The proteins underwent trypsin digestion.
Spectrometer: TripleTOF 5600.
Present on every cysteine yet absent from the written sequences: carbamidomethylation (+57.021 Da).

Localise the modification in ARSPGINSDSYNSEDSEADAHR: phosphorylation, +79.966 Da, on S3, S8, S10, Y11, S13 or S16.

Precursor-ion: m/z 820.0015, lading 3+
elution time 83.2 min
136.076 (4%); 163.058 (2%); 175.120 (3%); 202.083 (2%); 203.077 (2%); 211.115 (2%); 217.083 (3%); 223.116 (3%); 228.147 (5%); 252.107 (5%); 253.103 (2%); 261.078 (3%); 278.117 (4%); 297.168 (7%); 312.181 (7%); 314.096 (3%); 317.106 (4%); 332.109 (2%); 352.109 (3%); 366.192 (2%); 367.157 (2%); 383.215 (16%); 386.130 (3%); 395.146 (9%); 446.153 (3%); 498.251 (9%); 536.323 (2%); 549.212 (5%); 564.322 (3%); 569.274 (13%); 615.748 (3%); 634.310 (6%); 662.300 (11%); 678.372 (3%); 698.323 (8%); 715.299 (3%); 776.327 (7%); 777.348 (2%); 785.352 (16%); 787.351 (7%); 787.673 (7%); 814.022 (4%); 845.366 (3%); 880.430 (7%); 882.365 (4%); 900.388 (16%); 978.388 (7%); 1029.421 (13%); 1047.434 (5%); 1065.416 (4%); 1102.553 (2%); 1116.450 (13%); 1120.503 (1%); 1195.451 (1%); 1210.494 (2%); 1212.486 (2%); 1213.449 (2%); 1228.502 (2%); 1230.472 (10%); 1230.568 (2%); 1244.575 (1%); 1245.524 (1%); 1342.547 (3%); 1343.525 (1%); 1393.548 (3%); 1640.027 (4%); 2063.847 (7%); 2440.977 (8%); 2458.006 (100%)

The ion evidence from b_3 at 395.146, b_6 at 662.300 and y_19 at 2063.847 matches a modified S3 and not a modification on S8. What is seen for b_3 at 395.146, b_6 at 662.300 and y_19 at 2063.847 fits S3 and does not fit S10. S3, not Y11, is consistent with b_3 at 395.146, b_6 at 662.300 and y_19 at 2063.847. S3 is the modified position, so the peptide reads ARS[Phospho]PGINSDSYNSEDSEADAHR.

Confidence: confident
Annotated peaks:
136.076  immonium Y
175.120  y_1
202.083  int(NS)
217.083  int(SE)
228.147  b_2
297.168  b_3-98
312.181  y_2
314.096  int(SED-18)
332.109  int(SED)
366.192  y_3-17
383.215  y_3
395.146  b_3
446.153  int(NSED)
498.251  y_4
549.212  b_5
564.322  b_6-98
569.274  y_5
615.748  y_11^2
634.310  a_6
662.300  b_6
678.372  b_7-98
698.323  y_6
715.299  b_13^2
785.352  y_7
787.351  precursor-98^3
845.366  b_8-18
880.430  b_9-98
882.365  y_8-18
900.388  y_8
978.388  b_9
1029.421  y_9
1047.434  b_10-18
1065.416  b_10
1116.450  y_10
1210.494  b_11-18
1212.486  y_11-18
1213.449  y_11-17
1228.502  b_11
1244.575  b_12-98
1342.547  b_12
1393.548  y_12
2063.847  y_19